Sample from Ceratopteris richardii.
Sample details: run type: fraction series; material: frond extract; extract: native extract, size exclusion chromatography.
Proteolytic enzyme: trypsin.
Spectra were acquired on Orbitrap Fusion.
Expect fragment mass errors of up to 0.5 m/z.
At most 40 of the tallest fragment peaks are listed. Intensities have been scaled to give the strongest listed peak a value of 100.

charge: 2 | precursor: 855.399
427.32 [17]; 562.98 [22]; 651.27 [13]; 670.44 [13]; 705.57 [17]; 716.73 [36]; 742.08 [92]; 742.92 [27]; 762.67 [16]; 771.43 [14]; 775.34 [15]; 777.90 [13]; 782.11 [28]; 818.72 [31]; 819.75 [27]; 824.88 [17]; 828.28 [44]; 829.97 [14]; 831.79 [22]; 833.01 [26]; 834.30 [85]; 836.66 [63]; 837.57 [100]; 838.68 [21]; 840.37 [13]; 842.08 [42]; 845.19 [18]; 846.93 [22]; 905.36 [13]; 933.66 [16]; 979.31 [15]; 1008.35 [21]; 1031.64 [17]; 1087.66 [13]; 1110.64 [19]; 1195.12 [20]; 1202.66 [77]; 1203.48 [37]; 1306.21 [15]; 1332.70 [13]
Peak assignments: 1087.66 (y11); 1202.66 (y12 +N[+0.9840]); 716.73 (y14²⁺ +TE); 834.30 (b8); 905.36 (b9 +A); 1203.48 (y12 isotope)
Best match: YNTEN[+0.9840]GGPALESLTDK 45%
Neutral mass: 1708.783 Da